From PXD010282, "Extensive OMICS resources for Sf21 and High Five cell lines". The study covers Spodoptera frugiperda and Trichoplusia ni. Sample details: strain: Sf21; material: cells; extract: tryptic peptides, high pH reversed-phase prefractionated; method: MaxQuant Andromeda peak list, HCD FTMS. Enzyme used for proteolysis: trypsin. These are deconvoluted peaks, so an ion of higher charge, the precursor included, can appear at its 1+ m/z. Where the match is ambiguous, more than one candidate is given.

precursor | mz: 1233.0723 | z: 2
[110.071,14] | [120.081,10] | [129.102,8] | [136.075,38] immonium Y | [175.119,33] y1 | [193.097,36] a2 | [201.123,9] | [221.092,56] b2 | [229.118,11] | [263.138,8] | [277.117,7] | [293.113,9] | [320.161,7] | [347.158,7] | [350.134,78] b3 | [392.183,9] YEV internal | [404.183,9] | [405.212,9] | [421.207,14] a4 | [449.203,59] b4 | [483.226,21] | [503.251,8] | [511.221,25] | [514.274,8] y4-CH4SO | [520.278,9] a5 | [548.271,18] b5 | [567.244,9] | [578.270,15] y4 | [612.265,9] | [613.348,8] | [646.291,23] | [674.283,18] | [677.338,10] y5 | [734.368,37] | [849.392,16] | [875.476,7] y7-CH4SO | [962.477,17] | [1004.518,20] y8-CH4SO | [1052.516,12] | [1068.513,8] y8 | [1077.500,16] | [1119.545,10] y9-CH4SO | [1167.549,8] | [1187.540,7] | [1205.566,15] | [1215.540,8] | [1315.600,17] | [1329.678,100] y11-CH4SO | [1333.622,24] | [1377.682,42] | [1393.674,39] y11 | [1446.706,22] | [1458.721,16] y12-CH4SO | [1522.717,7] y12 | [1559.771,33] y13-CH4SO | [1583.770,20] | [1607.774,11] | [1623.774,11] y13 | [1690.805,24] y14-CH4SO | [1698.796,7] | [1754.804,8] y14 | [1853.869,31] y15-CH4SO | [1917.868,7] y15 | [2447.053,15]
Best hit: GYEVVYMTEPIDEYVVQQM[Oxidation]R
Estimated confidence: 0.99
Other candidates: none
Chemical formula: C109H165N25O36S2; Error: +0.4 ppm; Matched intensity: 58%; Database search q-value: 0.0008